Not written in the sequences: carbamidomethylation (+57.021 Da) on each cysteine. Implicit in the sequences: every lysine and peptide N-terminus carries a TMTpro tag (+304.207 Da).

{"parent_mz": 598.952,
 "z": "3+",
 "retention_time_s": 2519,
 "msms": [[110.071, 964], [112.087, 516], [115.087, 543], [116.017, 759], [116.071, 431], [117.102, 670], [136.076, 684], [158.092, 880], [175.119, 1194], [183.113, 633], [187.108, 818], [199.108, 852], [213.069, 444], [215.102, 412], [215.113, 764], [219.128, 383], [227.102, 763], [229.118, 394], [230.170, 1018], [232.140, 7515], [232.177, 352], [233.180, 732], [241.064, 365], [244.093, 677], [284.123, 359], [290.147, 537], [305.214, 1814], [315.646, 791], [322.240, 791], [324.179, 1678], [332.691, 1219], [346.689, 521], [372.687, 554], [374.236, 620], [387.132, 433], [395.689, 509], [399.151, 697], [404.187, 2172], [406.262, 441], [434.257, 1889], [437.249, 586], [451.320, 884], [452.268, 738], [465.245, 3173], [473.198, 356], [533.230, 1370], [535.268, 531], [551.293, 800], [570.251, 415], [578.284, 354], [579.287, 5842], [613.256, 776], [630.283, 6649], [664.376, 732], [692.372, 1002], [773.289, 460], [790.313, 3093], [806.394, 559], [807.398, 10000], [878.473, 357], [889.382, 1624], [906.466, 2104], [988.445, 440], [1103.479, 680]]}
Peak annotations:
  175.119 y1 +R
  232.140 y2 +G
  404.187 y4 +GD
  533.230 y5 +E
  630.283 y6 +P
  315.646 y6 2+
  790.313 y7 +C
  889.382 y8 +V
  988.445 y9 +V
  1103.479 y10 +D
  465.245 b1 +C
  579.287 b2 +N
  692.372 b3 +I
  807.398 b4 +D
  906.466 b5 +V
  158.092 y1-NH3
  215.113 y2-NH3
  613.256 y6-NH3
  773.289 y7-NH3
  437.249 a1
  551.293 a2
  664.376 a3
  878.473 a5
  187.108 internal DV-CO
  199.108 internal PE-CO
  215.102 internal DV
  227.102 internal PE
  229.118 internal ID
  284.123 internal PEG
  387.132 internal CPE
  399.151 internal PEGD
  112.087 Imm-R-NH3
  305.214 whole tag
Assignment: CNIDVVCPEGDGR [0.99]
Theoretical neutral mass: 1793.8361 Da
Bond coverage: 11 of 12
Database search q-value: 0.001
From protein: Protease 1 (P15636)
Organism: Achromobacter lyticus

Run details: Organism of origin: Homo sapiens. Conditions of this sample: strain: HEK293; material: cells; fraction: 2. For digestion, trypsin was used. Instrument: Q Exactive; fragmentation: HCD.